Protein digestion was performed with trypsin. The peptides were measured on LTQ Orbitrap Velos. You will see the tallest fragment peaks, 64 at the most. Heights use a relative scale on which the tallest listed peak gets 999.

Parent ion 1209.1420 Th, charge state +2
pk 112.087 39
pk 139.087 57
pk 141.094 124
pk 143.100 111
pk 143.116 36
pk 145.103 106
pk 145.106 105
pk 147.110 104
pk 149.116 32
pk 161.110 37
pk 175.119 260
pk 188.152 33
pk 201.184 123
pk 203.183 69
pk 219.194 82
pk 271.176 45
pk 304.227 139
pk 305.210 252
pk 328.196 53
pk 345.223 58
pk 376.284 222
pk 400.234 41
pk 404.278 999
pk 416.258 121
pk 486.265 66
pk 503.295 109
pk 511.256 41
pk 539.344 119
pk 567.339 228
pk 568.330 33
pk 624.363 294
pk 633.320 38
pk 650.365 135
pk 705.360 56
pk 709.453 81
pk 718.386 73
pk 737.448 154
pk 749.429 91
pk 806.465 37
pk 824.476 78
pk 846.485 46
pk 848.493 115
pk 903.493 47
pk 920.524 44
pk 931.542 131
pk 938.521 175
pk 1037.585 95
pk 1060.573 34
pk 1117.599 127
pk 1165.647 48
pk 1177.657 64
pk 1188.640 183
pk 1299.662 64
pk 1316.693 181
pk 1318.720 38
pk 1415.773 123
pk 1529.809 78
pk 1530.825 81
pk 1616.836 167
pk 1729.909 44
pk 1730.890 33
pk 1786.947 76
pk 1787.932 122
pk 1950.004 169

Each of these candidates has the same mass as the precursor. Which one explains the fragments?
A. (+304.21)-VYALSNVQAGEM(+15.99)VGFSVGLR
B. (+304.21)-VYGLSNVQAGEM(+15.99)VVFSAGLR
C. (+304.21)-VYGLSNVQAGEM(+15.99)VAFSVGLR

(+304.21)-VYGLSNVQAGEM(+15.99)VVFSAGLR, choice B.

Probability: 99%
Peak assignments: 175.119: y1 | 345.223: y3 | 416.258: y4 | 503.295: y5 | 650.365: y6 | 749.429: y7 | 848.493: y8 | 404.278: b1 | 567.339: b2 | 624.363: b3 | 737.448: b4 | 824.476: b5 | 938.521: b6 | 1037.585: b7 | 1165.647: b8 | 271.176: y2-NH3 | 328.196: y3-NH3 | 486.265: y5-NH3 | 1060.573: y10-CH4SO | 1117.599: y11-CH4SO | 1188.640: y12-CH4SO | 1316.693: y13-CH4SO | 1529.809: y15-CH4SO | 1616.836: y16-CH4SO | 1729.909: y17-CH4SO | 1786.947: y18-CH4SO | 1950.004: y19-CH4SO | 806.465: b5-H2O | 920.524: b6-H2O | 376.284: a1 | 539.344: a2 | 709.453: a4 | 112.087: imm. R-NH3 | 305.210: cleaved tag | 1530.825: y15-CH4SO 13C